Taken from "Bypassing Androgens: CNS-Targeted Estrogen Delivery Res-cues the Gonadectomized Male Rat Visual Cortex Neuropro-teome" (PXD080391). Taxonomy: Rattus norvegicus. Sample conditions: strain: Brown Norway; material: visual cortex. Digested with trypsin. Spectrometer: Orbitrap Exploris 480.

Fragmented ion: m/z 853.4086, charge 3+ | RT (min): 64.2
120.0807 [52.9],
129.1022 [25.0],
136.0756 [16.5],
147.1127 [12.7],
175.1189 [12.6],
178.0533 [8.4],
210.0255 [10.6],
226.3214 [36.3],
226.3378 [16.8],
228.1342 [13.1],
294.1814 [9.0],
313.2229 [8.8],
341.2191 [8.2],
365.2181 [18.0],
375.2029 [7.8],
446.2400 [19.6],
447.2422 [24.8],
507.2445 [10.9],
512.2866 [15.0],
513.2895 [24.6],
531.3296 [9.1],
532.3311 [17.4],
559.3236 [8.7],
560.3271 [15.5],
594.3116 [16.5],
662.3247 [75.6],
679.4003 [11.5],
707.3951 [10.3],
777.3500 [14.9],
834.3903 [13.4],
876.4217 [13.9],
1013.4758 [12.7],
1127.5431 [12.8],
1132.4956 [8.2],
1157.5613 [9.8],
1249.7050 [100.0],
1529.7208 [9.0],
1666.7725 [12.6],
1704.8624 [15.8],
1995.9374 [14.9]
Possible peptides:
  GTFGSLSELHC[+57.0215]DKLHVDPENFR: 0.90
Mods: carbamidomethylation on C11
Chemical formula: C111H168N32O36S
Calculated monoisotopic mass: 2557.2020 Da
Share of listed intensity explained: 30%
Residues whose order the peaks leave open: G1-L6, S7-L9, C11-L14, P18-F21
Annotation: 175.1189 = y1; 662.3247 = y5; 777.3500 = y6; 876.4217 = y7; 1013.4758 = y8; 507.2445 = y8^2+; 1529.7208 = y12; 1666.7725 = y13; 1995.9374 = y16; 120.0807 = imm(F)